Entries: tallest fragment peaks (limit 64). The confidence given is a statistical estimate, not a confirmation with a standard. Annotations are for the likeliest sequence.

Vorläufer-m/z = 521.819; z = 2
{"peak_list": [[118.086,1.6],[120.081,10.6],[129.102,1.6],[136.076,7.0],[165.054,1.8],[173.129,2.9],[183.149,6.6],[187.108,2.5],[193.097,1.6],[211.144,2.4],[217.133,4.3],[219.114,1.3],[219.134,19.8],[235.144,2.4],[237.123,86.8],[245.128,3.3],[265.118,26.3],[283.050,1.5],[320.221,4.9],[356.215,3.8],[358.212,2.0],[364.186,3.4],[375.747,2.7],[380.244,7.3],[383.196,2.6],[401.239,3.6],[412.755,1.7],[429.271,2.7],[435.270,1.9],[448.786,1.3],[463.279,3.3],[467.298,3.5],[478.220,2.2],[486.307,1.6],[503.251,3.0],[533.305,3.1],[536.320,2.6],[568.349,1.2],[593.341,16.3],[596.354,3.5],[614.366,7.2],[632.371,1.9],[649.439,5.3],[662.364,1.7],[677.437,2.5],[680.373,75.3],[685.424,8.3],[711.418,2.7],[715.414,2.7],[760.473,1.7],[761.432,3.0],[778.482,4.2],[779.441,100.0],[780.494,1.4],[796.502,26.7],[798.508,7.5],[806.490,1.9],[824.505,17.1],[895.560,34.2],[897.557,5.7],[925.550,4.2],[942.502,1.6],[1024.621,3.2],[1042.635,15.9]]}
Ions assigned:
y(1): 118.086
imm(F): 120.081
a(2): 217.133
y(2): 219.134
b(4)-NH3(2+): 235.144
b(2): 245.128
b(6)(2+): 356.215
b(3): 358.212
b(7)(2+): 412.755
y(4): 429.271
b(8)(2+): 463.279
int. PIKQ: 467.298
b(4): 486.307
b(5)-H2O: 596.354
b(5): 614.366
int. PIKQPI: 677.437
y(6): 685.424
b(6): 711.418
y(7)-H2O: 780.494
y(7): 798.508
b(7)-H2O: 806.490
b(7): 824.505
y(8): 895.560
a(8): 897.557
b(8): 925.550
parent: 1042.635
Possible sequences:
1. FPIKQPITV - almost certain, 99%
Modifications: none
Explained intensity: 29%
Bond coverage: 8 of 8
Protein match: Protein arginine N-methyltransferase 5 (PRMT5, O14744)
Species: Homo sapiens
Measured neutral mass: 1041.623 Da
Order not shown by the fragments: none
Likely interfering peptide: TYVSGTLRF (2+), giving b(2) 265.118, b(3) 364.186, y(3) 435.270, y(4) 536.320, y(5) 593.341, y(6) 680.373, y(7) 779.441, y(8) 942.502

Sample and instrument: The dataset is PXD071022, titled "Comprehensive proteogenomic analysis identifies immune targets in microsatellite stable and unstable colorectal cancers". Species of origin: Homo sapiens. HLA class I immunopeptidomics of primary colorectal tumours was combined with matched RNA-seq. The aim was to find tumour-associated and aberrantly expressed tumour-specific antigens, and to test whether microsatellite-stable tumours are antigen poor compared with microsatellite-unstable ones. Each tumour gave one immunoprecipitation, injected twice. The sample: material: primary tumor tissue (colon); clinical group: colorectal adenocarcinoma; extract: HLA class I peptides (W6/32 immunoprecipitation). Digestion: none; peptides measured without protease treatment. Source instrument: Orbitrap Ascend.